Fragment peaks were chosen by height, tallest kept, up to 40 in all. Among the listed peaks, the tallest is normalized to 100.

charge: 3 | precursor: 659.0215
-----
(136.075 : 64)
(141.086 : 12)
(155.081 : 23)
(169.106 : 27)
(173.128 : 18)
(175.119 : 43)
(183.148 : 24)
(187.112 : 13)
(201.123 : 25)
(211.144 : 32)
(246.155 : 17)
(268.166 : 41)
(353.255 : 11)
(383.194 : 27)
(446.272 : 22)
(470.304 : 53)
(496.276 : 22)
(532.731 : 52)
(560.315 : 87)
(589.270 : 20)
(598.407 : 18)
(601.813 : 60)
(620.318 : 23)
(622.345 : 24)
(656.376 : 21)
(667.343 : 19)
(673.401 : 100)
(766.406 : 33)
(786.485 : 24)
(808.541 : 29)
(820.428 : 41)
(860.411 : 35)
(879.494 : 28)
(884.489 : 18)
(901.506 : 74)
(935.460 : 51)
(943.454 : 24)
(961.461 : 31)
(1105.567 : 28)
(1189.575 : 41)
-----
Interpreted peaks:
y1 +R	175.12
y2 +A	246.16
y4 +TV	446.27
y5 +N	560.32
y6 +L	673.40
y7 +I	786.49
y8 +D	901.51
b8	860.41
b9 +T	961.46
b11 +LD	1189.58
y6-NH3	656.38
y8-NH3	884.49
b9-H2O	943.45
int TV-CO	173.13
int TV	201.12
Imm-Y	136.08
Candidate: YGVKPDAETLDILNTVAR, firm, 99%
Modified residues: none
Elemental formula: C87H143N23O29
Intensity explained: 48%
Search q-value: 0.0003
Observed mass: 1974.043 Da

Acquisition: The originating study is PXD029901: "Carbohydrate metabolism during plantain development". The sample originates from Musa AAB Group. Conditions of this sample: material: fruit pulp; extract: phenol extraction, ammonium acetate precipitation, tryptic digest. The proteins had been digested by trypsin. Run on Q Exactive.